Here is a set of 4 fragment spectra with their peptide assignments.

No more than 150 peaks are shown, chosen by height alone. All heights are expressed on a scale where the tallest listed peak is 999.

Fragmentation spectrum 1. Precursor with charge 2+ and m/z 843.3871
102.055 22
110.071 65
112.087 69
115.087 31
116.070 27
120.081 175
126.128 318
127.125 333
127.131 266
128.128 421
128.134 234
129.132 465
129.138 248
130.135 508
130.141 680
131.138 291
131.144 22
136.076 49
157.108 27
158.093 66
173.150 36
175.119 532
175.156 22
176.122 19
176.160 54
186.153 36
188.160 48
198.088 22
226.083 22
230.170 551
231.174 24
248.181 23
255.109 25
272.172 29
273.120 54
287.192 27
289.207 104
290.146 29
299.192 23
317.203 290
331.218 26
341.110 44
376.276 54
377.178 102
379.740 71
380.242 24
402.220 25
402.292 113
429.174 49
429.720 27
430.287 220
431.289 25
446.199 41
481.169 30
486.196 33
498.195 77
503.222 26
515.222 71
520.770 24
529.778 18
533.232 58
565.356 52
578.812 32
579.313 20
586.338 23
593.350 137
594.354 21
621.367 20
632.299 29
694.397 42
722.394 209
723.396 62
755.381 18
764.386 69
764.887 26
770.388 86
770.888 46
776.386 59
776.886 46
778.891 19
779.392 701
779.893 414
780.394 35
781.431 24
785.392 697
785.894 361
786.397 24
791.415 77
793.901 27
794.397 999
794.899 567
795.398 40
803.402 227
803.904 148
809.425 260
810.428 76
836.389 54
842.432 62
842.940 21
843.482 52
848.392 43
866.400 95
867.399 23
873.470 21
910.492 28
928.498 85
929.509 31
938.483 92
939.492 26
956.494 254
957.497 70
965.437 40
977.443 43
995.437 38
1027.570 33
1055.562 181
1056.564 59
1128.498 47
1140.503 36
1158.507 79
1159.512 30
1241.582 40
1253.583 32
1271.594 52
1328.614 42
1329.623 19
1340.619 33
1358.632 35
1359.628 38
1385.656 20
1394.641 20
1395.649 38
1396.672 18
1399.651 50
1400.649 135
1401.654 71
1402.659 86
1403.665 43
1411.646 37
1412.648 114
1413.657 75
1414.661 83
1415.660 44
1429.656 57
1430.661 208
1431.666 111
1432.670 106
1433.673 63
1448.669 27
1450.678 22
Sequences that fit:
1. [TMT6plex]-SLYESFVSS[Phospho]SDR 0.90
2. [TMT6plex]-SLYESFVS[Phospho]SSDR 0.05
The peaks do not settle the modification site.
Elemental formula: C67[13C]4H110N16[15N]O28P | Precursor error: +2.9 ppm
Identified fragments (top candidate): 175.119: y1 +R | 290.146: y2 +D | 377.178: y3 +S | 317.203: b1 +[TMT6plex]-S | 430.287: b2 +L | 593.350: b3 +Y | 722.394: b4 +E | 809.425: b5 +S | 956.494: b6 +F | 1055.562: b7 +V | 157.108: y1-H2O | 158.093: y1-NH3 | 273.120: y2-NH3 | 446.199: y4-H3PO4 | 533.232: y5-H3PO4 | 632.299: y6-H3PO4 | 866.400: y8-H3PO4 | 995.437: y9-H3PO4 | 1158.507: y10-H3PO4 | 1271.594: y11-H3PO4 | 791.415: b5-H2O | 938.483: b6-H2O | 289.207: a1 | 402.292: a2 | 565.356: a3 | 694.397: a4 | 781.431: a5 | 928.498: a6 | 1027.570: a7 | 794.397: precursor-H3PO4 2+ | 102.055: E immonium | 112.087: R-NH3 immonium | 120.081: F immonium | 136.076: Y immonium | 230.170: whole tag | 126.128: reporter | 127.125: reporter | 127.131: reporter | 128.128: reporter | 128.134: reporter | 129.132: reporter | 129.138: reporter | 130.135: reporter | 130.141: reporter | 131.138: reporter | 131.144: reporter | 176.122: y1 M+1 | 231.174: whole tag M+1 | 431.289: b2 M+1 | 594.354: b3 M+1 | 723.396: b4 M+1 | 794.899: precursor-H3PO4 2+ M+1 | 795.398: precursor-H3PO4 2+ M+2 | 810.428: b5 M+1 | 867.399: y8-H3PO4 M+1 | 929.509: a6 M+1 | 939.492: b6-H2O M+1 | 957.497: b6 M+1 | 1056.564: b7 M+1 | 1159.512: y10-H3PO4 M+1

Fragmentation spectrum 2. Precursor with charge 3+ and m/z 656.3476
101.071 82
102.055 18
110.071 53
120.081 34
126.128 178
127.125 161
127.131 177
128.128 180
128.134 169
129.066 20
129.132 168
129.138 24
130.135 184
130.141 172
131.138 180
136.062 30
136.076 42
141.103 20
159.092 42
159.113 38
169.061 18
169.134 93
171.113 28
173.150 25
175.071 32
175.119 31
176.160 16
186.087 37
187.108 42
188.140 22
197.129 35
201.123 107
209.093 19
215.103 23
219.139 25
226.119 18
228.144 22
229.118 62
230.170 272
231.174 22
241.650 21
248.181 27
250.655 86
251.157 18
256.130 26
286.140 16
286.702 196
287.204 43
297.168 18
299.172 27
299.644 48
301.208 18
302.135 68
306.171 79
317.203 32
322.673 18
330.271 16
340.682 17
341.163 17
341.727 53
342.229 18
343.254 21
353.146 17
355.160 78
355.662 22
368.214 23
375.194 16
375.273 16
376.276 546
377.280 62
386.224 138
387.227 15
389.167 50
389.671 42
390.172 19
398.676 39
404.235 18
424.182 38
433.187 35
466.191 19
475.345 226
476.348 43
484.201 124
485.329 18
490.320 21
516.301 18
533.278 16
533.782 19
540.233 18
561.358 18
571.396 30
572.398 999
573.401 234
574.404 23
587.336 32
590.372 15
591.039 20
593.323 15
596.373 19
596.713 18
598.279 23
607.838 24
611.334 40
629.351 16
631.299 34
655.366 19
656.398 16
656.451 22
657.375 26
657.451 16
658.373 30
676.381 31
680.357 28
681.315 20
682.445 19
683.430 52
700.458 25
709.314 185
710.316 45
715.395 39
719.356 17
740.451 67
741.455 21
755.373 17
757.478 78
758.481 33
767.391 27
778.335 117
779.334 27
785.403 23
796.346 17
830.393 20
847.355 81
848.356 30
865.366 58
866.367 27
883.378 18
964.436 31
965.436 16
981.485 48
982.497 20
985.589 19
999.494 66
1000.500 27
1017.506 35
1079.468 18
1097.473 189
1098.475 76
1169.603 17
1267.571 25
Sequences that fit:
1. [TMT6plex]-SS[Phospho]PQSSVDLGQPVK[TMT6plex] 0.98
Elemental formula: C76[13C]8H142N19[15N]2O30P | Precursor error: +1.6 ppm
Identified fragments: 376.276: y1 +K[TMT6plex] | 475.345: y2 +V | 572.398: y3 +P | 286.702: y3 2+ | 700.458: y4 +Q | 757.478: y5 +G | 985.589: y7 +DL | 317.203: b1 +[TMT6plex]-S | 484.201: b2 +S[Phospho] | 709.314: b4 +PQ | 796.346: b5 +S | 883.378: b6 +S | 1097.473: b8 +VD | 1267.571: b10 +LG | 682.445: y4-H2O | 683.430: y4-NH3 | 740.451: y5-NH3 | 386.224: b2-H3PO4 | 466.191: b2-H2O | 611.334: b4-H3PO4 | 778.335: b5-H2O | 785.403: b6-H3PO4 | 865.366: b6-H2O | 964.436: b7-H2O | 999.494: b8-H3PO4 | 1079.468: b8-H2O | 1169.603: b10-H3PO4 | 681.315: a4 | 159.113: int. SV-CO | 169.134: int. PV-CO | 171.113: int. LG | 175.071: int. SS | 186.087: int. GQ | 187.108: int. SV | 197.129: int. PV | 201.123: int. DL-CO | 215.103: int. VD | 226.119: int. PQ | 229.118: int. DL | 286.140: int. DLG | 299.172: int. LGQ | 302.135: int. SVD | 389.167: int. SSVD | 101.071: Q immonium | 230.170: whole tag | 126.128: reporter | 127.125: reporter | 127.131: reporter | 128.128: reporter | 128.134: reporter | 129.132: reporter | 129.138: reporter | 130.135: reporter | 130.141: reporter | 131.138: reporter | 231.174: whole tag M+1 | 287.204: y3 2+ M+1 | 377.280: y1 M+1 | 387.227: b2-H3PO4 M+1 | 390.172: int. SSVD M+1 | 476.348: y2 M+1 | 573.401: y3 M+1 | 574.404: y3 M+2 | 710.316: b4 M+1 | 741.455: y5-NH3 M+1 | 758.481: y5 M+1 | 779.334: b5-H2O M+1 | 866.367: b6-H2O M+1 | 965.436: b7-H2O M+1 | 1000.500: b8-H3PO4 M+1 | 1098.475: b8 M+1

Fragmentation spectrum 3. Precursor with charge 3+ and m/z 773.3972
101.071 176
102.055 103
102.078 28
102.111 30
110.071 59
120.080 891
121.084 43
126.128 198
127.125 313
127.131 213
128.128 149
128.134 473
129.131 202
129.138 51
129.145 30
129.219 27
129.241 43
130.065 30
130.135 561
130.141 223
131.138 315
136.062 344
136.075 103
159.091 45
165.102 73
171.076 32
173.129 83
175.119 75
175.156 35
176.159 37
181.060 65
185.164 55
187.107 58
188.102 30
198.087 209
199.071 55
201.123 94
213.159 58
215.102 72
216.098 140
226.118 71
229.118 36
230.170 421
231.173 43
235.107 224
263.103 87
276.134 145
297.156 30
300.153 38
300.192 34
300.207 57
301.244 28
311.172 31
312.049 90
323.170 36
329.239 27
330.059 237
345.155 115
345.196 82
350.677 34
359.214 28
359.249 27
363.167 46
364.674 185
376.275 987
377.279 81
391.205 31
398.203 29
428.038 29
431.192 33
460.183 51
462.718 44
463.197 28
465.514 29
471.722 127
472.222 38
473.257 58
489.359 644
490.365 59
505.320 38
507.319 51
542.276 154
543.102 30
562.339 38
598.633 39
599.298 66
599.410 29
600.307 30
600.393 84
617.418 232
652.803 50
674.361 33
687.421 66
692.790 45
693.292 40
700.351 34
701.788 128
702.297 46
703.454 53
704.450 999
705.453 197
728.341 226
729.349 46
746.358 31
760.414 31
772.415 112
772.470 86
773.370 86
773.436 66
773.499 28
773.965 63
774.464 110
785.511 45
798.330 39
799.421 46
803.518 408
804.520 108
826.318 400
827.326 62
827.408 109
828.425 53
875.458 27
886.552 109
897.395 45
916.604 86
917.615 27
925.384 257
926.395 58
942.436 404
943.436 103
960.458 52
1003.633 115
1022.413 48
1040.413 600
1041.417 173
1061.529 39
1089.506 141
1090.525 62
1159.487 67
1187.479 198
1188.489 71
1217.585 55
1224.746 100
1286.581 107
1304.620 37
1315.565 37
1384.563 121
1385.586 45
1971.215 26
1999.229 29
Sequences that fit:
1. [TMT6plex]-DQS[Phospho]GEVDFQSLVSQLK[TMT6plex] 0.99
Elemental formula: C92[13C]8H163N22[15N]2O36P | Precursor error: +3.8 ppm
Identified fragments: 376.275: y1 +K[TMT6plex] | 489.359: y2 +L | 617.418: y3 +Q | 704.450: y4 +S | 803.518: y5 +V | 916.604: y6 +L | 1003.633: y7 +S | 345.196: b1 +[TMT6plex]-D | 473.257: b2 +Q | 826.318: b5 +S[Phospho]GE | 925.384: b6 +V | 1040.413: b7 +D | 1187.479: b8 +F | 359.249: y1-NH3 | 599.410: y3-H2O | 600.393: y3-NH3 | 687.421: y4-NH3 | 785.511: y5-H2O | 542.276: b3-H3PO4 | 599.298: b4-H3PO4 | 728.341: b5-H3PO4 | 827.408: b6-H3PO4 | 942.436: b7-H3PO4 | 1089.506: b8-H3PO4 | 1384.563: b10-H2O | 897.395: a6 | 1159.487: a8 | 173.129: int. SL-CO | 185.164: int. LV-CO | 187.107: int. VS | 188.102: int. QS-CO | 198.087: int. QS-H2O | 201.123: int. SL | 213.159: int. LV | 215.102: int. VD | 216.098: int. QS | 229.118: int. EV | 235.107: int. DF-CO | 263.103: int. DF | 276.134: int. FQ | 300.192: int. SLV | 345.155: int. FQS-H2O | 363.167: int. FQS | 101.071: Q immonium | 102.055: E immonium | 120.080: F immonium | 230.170: whole tag | 126.128: reporter | 127.125: reporter | 127.131: reporter | 128.128: reporter | 128.134: reporter | 129.131: reporter | 129.138: reporter | 129.145: reporter | 130.135: reporter | 130.141: reporter | 131.138: reporter | 121.084: F immonium M+1 | 231.173: whole tag M+1 | 377.279: y1 M+1 | 490.365: y2 M+1 | 600.307: b4-H3PO4 M+1 | 705.453: y4 M+1 | 729.349: b5-H3PO4 M+1 | 804.520: y5 M+1 | 827.326: b5 M+1 | 917.615: y6 M+1 | 926.395: b6 M+1 | 943.436: b7-H3PO4 M+1 | 1041.417: b7 M+1 | 1188.489: b8 M+1

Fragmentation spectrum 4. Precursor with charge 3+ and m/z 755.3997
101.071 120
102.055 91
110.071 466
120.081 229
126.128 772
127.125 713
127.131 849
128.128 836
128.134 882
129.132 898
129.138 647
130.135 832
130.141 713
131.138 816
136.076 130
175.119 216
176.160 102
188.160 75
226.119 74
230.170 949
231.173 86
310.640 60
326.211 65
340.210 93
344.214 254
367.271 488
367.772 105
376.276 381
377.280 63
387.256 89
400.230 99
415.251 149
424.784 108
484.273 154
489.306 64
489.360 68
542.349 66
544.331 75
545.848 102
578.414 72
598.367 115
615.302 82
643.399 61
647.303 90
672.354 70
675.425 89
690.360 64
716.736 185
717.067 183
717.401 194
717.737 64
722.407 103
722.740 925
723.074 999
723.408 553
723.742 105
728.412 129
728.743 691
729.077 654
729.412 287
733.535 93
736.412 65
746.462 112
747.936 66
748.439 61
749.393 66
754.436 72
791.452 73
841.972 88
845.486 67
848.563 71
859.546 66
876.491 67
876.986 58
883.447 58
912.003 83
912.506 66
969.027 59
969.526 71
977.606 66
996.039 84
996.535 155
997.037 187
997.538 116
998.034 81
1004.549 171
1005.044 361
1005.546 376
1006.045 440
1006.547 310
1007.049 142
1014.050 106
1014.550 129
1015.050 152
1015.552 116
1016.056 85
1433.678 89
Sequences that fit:
1. [TMT6plex]-NAS[Phospho]TSFQELEDK[TMT6plex]K[TMT6plex] 0.95
Elemental formula: C87[13C]12H162N20[15N]3O34P | Precursor error: +3.0 ppm
Identified fragments: 376.276: y1 +K[TMT6plex] | 733.535: y2 +K[TMT6plex] | 367.271: y2 2+ | 848.563: y3 +D | 424.784: y3 2+ | 977.606: y4 +E | 489.306: y4 2+ | 545.848: y5 2+ +L | 747.936: y8 2+ +FQE | 791.452: y9 2+ +S | 841.972: y10 2+ +T | 344.214: b1 +[TMT6plex]-N | 415.251: b2 +A | 876.491: y11-H3PO4 2+ | 912.003: y12-H3PO4 2+ | 484.273: b3-H3PO4 | 672.354: b5-H3PO4 | 1433.678: b11-H3PO4 | 387.256: a2 | 722.740: precursor-H3PO4 3+ | 749.393: precursor-H2O 3+ | 101.071: Q immonium | 102.055: E immonium | 120.081: F immonium | 230.170: whole tag | 126.128: reporter | 127.125: reporter | 127.131: reporter | 128.128: reporter | 128.134: reporter | 129.132: reporter | 129.138: reporter | 130.135: reporter | 130.141: reporter | 131.138: reporter | 231.173: whole tag M+1 | 367.772: y2 2+ M+1 | 377.280: y1 M+1 | 723.074: precursor-H3PO4 3+ M+1 | 723.408: precursor-H3PO4 3+ M+2 | 723.742: precursor-H3PO4 3+ M+3 | 748.439: y8 2+ M+1 | 876.986: y11-H3PO4 2+ M+1 | 912.506: y12-H3PO4 2+ M+1

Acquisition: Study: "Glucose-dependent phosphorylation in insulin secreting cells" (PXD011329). Derived from Rattus norvegicus. RIPA lysis, TCEP reduction, iodoacetamide alkylation, methanol/chloroform precipitation, trypsin/LysC digestion, TMT10plex labelling and pooling, TiO2 phosphopeptide enrichment; nano RP-LC MS/MS on an LTQ Orbitrap Elite with C18 PepMap columns. Proteolysis: trypsin. Acquisition instrument: LTQ Orbitrap Elite.